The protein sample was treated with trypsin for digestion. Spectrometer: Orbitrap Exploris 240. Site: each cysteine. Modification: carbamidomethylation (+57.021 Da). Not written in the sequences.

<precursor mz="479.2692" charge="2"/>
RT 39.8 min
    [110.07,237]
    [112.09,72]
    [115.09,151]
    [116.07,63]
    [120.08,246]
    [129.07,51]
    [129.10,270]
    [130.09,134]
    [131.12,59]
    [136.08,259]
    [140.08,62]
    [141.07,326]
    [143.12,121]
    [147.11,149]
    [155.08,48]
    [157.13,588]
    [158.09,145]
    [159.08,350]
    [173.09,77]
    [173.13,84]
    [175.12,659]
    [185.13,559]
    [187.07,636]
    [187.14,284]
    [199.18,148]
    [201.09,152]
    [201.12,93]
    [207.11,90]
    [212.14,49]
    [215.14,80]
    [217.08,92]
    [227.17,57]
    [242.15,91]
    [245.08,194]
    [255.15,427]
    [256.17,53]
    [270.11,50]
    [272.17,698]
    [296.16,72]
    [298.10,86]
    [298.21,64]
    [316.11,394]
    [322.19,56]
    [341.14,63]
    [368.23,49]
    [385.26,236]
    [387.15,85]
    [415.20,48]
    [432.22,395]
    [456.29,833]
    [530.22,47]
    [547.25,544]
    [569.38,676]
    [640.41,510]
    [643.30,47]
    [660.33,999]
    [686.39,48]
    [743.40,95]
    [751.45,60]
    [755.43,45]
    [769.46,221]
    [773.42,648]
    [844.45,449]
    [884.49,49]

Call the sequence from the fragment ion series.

Since the precursor at m/z 479.2692 has charge 2+, its neutral mass is 956.524 Da.

The y-ion series, read from the C-terminus, with a start of 19.018 (water plus a proton):
y1 175.12: +156.10 = R
y3 432.22: +257.10 = maybe A + W, or C(+57.02) + P, or E + Q; order not shown
y4 547.25: +115.03 = D
y5 660.33: +113.08 = L/I
y6 773.42: +113.09 = L/I
y7 844.45: +71.03 = A
Spacing between the final y ion and MH+: 113.08 = L/I

b-ion series, N-terminus onward, starting at 1.007 (a proton):
b2 185.13: +184.12 = maybe A + L/I; order not shown
b3 298.21: +113.08 = L/I

So far the sequence reads LALLD(257.10 Da)R, with masses in place of the unread parts. Any L could be I.

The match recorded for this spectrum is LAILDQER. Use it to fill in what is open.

Gap 257.10 -> QE (257.101)
Its calculated mass is 956.529 Da, and the precursor gives 956.524.

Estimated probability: 0.99
Marked peaks: 112.09 imm R-NH3 | 157.13 a2 | 158.09 y1-NH3 | 175.12 y1 | 185.13 b2 | 298.21 b3 | 415.20 y3-NH3 | 432.22 y3 | 530.22 y4-NH3 | 547.25 y4 | 643.30 y5-NH3 | 660.33 y5 | 773.42 y6 | 844.45 y7
Likely interfering peptide: ADEALALPR/2 at m/z 478.26, with 187.07 b2 | 272.17 y2 | 316.11 b3 | 385.26 y3 | 387.15 b4 | 456.29 y4 | 569.38 y5 | 640.41 y6 | 769.46 y7 | 884.49 y8